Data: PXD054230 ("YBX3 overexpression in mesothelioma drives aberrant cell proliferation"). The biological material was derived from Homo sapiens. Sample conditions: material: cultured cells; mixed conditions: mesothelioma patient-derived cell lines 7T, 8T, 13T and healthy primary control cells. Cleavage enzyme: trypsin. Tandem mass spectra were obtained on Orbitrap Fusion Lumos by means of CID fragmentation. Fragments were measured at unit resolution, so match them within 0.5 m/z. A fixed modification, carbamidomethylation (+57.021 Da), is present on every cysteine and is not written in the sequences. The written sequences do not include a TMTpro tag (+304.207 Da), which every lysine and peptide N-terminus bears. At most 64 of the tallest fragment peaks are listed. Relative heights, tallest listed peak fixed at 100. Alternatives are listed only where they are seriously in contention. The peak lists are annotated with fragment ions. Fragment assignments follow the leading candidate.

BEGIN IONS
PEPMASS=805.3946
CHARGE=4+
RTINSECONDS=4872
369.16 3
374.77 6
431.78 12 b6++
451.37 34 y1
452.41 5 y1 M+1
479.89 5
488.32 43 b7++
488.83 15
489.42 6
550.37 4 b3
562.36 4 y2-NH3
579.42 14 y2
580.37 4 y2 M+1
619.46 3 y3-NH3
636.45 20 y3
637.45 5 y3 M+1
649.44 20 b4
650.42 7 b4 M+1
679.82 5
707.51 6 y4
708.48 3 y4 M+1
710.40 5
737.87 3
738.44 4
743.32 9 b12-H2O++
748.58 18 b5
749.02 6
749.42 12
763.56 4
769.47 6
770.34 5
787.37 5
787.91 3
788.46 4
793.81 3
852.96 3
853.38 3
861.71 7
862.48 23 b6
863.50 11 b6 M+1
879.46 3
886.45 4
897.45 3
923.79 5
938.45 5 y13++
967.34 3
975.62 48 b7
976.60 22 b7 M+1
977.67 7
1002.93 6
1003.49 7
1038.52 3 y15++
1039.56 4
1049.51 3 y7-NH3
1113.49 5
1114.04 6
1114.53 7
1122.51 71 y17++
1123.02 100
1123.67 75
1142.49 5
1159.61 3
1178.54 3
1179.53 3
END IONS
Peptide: STGVVNIPAAECLDEYEDDEAGQK (0.99)
Mods: only the fixed ones
Formula: C124[13C]14H218N30[15N]4O51S
Calculated mass: 3217.5582 Da
Precursor error: -2.8 ppm
Share of listed intensity explained: 52%
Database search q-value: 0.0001
From protein: PRKC apoptosis WT1 regulator protein (PAWR, Q96IZ0)
Stretches of unproven order: S1-G3, P8-A9, A10-E11, C12-E20